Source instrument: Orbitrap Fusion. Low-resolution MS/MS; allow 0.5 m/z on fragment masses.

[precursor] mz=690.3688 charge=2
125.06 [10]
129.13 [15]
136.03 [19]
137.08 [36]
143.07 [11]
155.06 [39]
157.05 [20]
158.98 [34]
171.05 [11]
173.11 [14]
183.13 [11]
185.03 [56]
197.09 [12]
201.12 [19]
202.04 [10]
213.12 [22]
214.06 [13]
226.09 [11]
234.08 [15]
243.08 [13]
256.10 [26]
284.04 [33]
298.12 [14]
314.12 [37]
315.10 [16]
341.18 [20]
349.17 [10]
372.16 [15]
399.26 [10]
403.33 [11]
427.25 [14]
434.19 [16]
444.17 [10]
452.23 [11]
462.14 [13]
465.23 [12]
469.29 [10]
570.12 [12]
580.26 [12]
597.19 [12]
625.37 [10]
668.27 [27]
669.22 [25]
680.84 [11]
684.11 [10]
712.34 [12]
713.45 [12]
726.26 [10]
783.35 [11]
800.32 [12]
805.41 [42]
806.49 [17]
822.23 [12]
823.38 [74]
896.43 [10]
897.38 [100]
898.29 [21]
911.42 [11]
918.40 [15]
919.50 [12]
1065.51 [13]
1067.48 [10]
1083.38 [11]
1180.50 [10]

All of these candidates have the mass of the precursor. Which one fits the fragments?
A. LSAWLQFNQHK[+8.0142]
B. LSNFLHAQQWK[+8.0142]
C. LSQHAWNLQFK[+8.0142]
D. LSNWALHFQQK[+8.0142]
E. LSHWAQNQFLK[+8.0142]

Option B. b and y ions that find a matching peak: 4 for A, 15 for B, 2 for C, 5 for D and 3 for E.

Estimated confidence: 99%
Assigned peaks: y1-H2O (137.08), y1 (155.06), imm W (158.98), a2 (173.11), b2-H2O (183.13), b2 (201.12), b3-NH3 (298.12), b3 (315.10), y2 (341.18), y6++ (403.33), a4 (434.19), b4-H2O (444.17), b4 (462.14), y3 (469.29), y4-NH3 (580.26), y4 (597.19), y5 (668.27), b6 (712.34), b7 (783.35), y6 (805.41), y6 M+1 (806.49), b8 (911.42), y7 (918.40), y8 (1065.51)